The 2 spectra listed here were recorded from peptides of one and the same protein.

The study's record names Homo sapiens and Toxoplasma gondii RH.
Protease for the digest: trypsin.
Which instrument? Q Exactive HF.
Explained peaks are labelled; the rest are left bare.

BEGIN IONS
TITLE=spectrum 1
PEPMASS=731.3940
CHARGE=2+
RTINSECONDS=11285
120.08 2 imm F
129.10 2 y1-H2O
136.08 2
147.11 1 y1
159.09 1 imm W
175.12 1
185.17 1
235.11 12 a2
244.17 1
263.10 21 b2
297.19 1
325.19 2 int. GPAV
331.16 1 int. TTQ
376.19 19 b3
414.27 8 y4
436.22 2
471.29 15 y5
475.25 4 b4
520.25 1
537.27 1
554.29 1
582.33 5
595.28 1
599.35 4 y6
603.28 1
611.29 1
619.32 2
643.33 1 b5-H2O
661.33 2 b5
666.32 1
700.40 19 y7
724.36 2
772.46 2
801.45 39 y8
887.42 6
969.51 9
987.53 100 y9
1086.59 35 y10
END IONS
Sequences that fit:
1. DFLVWTTQGPAVK (confidence 99%)

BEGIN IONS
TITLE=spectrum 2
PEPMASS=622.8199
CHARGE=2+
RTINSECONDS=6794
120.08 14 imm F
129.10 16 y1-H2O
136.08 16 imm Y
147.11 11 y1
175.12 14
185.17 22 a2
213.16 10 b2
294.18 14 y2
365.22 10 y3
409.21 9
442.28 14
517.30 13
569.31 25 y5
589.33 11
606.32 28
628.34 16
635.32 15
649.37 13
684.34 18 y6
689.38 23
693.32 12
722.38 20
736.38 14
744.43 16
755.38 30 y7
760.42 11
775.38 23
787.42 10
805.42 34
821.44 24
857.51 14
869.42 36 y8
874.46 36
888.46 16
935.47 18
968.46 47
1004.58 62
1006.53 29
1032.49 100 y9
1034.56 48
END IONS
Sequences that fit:
1. VIYNADGFAFK (confidence 99%)

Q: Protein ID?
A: Myosin-D (Q9XYF6, Toxoplasma gondii).

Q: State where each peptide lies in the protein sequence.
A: DFLVWTTQGPAVK (31-43), VIYNADGFAFK (589-599).

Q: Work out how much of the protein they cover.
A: Of 822 residues, they cover 24 (3%).